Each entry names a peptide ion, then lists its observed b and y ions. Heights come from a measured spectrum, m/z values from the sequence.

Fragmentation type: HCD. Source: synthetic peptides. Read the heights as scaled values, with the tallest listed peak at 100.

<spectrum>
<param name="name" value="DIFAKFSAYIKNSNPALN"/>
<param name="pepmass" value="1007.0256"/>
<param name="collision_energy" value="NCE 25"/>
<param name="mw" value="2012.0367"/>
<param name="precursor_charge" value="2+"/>
<m_z>133.061 229.118 246.145 376.187 414.235 447.224 528.278 575.319 722.387 729.353 783.917 800.412 809.419 819.436 848.938 857.448 880.456 884.457 892.970 940.999 949.512 970.532 1043.520 1133.595 1156.604 1204.632 1284.699 1291.664 1398.742 1438.733 1599.817</m_z>
<abundance>3 10 5 25 70 33 7 9 29 7 9 8 21 9 6 31 13 43 14 100 10 16 15 17 29 10 4 18 3 11 5</abundance>
<assignment>"y1" "b2" "y2" "b3" "y4" "b4" "y5" "b5" "b6" "y7" "y14^2" "b14^2" "b7" "y15^2" "b15^2" "y8" "b8" "b16^2" "y16^2" "b17^2" "y17^2" "y9" "b9" "y10" "b10" "y11" "b11" "y12" "b12" "y13" "b14"</assignment>
</spectrum>

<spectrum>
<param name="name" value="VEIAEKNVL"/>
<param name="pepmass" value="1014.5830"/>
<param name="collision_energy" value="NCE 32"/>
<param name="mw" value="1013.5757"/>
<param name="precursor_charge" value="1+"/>
<m_z>229.118 342.202 413.239 473.308 542.282 602.351 670.377 673.388 784.420 786.472 883.488</m_z>
<abundance>72 66 55 56 64 19 24 14 100 8 74</abundance>
<assignment>"b2" "b3" "b4" "y4" "b5" "y5" "b6" "y6" "b7" "y7" "b8"</assignment>
</spectrum>

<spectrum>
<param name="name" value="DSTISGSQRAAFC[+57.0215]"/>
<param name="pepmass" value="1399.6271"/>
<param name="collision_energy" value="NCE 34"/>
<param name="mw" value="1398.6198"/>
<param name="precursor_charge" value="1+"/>
<m_z>179.048 304.114 326.117 417.198 468.191 504.230 624.292 752.351 839.383 896.404 932.443 983.436 1003.480 1074.517 1096.520 1197.568 1221.586 1284.600</m_z>
<abundance>5 5 7 3 3 5 6 7 6 6 25 7 5 6 7 4 25 100</abundance>
<assignment>"y1" "b3" "y2" "b4" "y4" "b5" "y5" "y6" "y7" "y8" "b9" "y9" "b10" "b11" "y10" "y11" "b12" "y12"</assignment>
</spectrum>

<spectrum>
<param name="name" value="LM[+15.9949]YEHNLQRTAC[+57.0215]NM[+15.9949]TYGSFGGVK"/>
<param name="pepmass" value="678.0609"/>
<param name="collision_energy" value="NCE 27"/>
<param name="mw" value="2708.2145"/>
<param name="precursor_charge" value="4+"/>
<m_z>147.113 261.127 303.203 360.224 402.671 407.708 424.190 458.232 459.213 507.293 511.903 523.242 531.750 549.917 553.233 594.325 598.929 601.293 632.611 651.346 651.817 687.335 719.670 767.350 814.409 824.372 897.890 915.457 948.414</m_z>
<abundance>7 12 2 8 3 7 3 3 2 6 4 4 1 18 2 14 34 2 8 100 3 8 3 13 53 48 14 27 12</abundance>
<assignment>"y1" "b2" "y3" "y4" "b6^2" "y8^2" "b3" "y9^2" "b7^2" "y5" "b12^3" "b8^2" "y10^2" "b13^3" "b4" "y6" "b14^3" "b9^2" "b15^3" "y7" "b10^2" "b11^2" "y19^3" "b12^2" "y8" "b13^2" "b14^2" "y9" "b15^2"</assignment>
</spectrum>

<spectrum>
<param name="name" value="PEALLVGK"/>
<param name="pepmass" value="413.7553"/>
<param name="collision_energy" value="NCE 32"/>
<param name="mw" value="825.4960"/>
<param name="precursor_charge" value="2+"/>
<m_z>147.113 204.134 227.103 298.140 303.203 411.224 416.287 524.308 600.408 729.451</m_z>
<abundance>82 100 65 52 64 37 31 30 55 40</abundance>
<assignment>"y1" "y2" "b2" "b3" "y3" "b4" "y4" "b5" "y6" "y7"</assignment>
</spectrum>

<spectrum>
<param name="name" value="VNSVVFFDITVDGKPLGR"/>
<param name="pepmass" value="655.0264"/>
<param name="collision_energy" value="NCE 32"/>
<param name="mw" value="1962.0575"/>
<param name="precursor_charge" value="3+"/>
<m_z>175.119 214.119 232.140 301.151 314.200 345.224 371.714 400.219 421.248 442.277 471.772 499.287 528.314 570.372 585.828 627.394 646.356 659.362 732.896 742.421 782.430 831.964 841.489 866.469 875.480 932.502 942.537 1055.621 1170.648 1317.716 1464.785 1563.853</m_z>
<abundance>8 73 6 69 2 2 4 22 6 87 18 2 18 8 26 77 2 59 98 76 87 13 53 5 22 7 100 29 43 32 18 5</abundance>
<assignment>"y1" "b2" "y2" "b3" "y6^2" "y3" "y7^2" "b4" "y8^2" "y4" "y9^2" "b5" "y10^2" "y5" "y11^2" "y6" "b6" "y12^2" "y13^2" "y7" "y14^2" "y15^2" "y8" "b16^2" "y16^2" "y17^2" "y9" "y10" "y11" "y12" "y13" "y14"</assignment>
</spectrum>

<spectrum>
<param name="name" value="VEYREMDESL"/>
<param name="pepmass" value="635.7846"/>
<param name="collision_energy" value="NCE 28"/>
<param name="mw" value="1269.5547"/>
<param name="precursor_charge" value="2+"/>
<m_z>132.102 219.134 229.118 348.177 462.200 526.721 548.283 570.237 677.325 808.366 879.388 923.393 1042.451 1052.435 1139.467 1171.494</m_z>
<abundance>36 61 29 1 12 10 5 7 8 23 6 62 45 100 47 14</abundance>
<assignment>"y1" "y2" "b2" "y3" "b7^2" "b8^2" "b4" "b9^2" "b5" "b6" "y7" "b7" "y8" "b8" "b9" "y9"</assignment>
</spectrum>

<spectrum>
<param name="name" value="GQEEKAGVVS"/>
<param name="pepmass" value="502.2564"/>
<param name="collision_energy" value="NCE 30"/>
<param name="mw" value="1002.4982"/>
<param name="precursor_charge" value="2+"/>
<m_z>106.050 186.087 205.118 304.187 315.130 350.667 361.208 400.201 409.716 432.245 444.173 449.735 473.746 560.340 572.267 643.305 689.383 700.326 799.394 818.425 898.463</m_z>
<abundance>28 57 40 1 9 2 1 5 1 1 7 1 1 8 3 5 15 19 100 45 11</abundance>
<assignment>"y1" "b2" "y2" "y3" "b3" "b7^2" "y4" "b8^2" "y8^2" "y5" "b4" "b9^2" "y9^2" "y6" "b5" "b6" "y7" "b7" "b8" "y8" "b9"</assignment>
</spectrum>

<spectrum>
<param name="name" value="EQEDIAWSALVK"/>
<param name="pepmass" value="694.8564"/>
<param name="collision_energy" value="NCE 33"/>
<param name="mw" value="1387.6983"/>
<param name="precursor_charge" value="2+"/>
<m_z>147.113 246.181 258.108 359.265 430.302 502.178 517.334 615.262 703.414 774.451 887.535 1002.562 1131.604 1242.600</m_z>
<abundance>26 24 21 16 21 5 45 5 61 100 23 25 31 6</abundance>
<assignment>"y1" "y2" "b2" "y3" "y4" "b4" "y5" "b5" "y6" "y7" "y8" "y9" "y10" "b11"</assignment>
</spectrum>

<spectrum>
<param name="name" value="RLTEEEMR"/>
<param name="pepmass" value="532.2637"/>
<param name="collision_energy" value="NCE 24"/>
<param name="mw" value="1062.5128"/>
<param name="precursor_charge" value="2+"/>
<m_z>175.119 306.159 435.202 500.283 564.245 629.325 758.368 889.408 907.419</m_z>
<abundance>54 70 40 27 31 32 100 51 30</abundance>
<assignment>"y1" "y2" "y3" "b4" "y4" "b5" "b6" "b7" "y7"</assignment>
</spectrum>

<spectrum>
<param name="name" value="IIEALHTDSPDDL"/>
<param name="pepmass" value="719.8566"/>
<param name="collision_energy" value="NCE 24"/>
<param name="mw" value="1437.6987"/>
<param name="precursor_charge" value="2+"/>
<m_z>132.102 227.175 247.129 356.218 362.156 427.255 447.240 459.209 490.756 539.282 540.339 542.251 546.241 596.796 606.773 654.309 661.268 663.315 677.398 762.315 778.446 893.473 899.374 980.505 1012.458 1077.557 1083.495 1192.584 1212.538 1307.611 1325.622</m_z>
<abundance>14 100 42 22 2 16 1 90 2 3 4 1 15 8 4 56 1 7 11 4 5 16 10 60 9 1 19 24 73 25 8</abundance>
<assignment>"y1" "b2" "y2" "b3" "y3" "b4" "b8^2" "y4" "b9^2" "b10^2" "b5" "y10^2" "y5" "b11^2" "y11^2" "b12^2" "y6" "y12^2" "b6" "y7" "b7" "b8" "y8" "b9" "y9" "b10" "y10" "b11" "y11" "b12" "y12"</assignment>
</spectrum>